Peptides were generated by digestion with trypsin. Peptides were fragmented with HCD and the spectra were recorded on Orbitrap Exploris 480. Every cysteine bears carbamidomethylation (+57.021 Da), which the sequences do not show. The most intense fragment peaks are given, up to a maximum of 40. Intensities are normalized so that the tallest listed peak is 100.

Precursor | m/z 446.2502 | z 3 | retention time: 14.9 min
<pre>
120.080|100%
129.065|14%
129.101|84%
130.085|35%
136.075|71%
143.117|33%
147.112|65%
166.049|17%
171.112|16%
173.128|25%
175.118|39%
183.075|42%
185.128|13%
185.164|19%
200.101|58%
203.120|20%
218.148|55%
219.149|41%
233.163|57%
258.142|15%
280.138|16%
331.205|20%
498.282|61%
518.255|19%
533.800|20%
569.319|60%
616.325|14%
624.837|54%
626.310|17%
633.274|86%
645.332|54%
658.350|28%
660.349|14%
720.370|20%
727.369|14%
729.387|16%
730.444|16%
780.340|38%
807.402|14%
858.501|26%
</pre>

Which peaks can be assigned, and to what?
147.112 y1 +K, 218.148 y2 +A, 730.444 y7, 858.501 y8 +Q, 498.282 y9²⁺ +H, 533.800 y10²⁺ +A, 569.319 y11²⁺ +A, 200.101 b2 +AQ, 129.101 y1-H2O, 130.085 y1-NH3, 624.837 y12-NH3²⁺, 183.075 b2-NH3, 280.138 int(AAH)

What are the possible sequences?
AQAAHQQASLLAK [99%]

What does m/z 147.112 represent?
Ion: y1. m/z: 147.112. Corresponds to the last residue (K), charge 1+.

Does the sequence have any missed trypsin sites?
None were missed.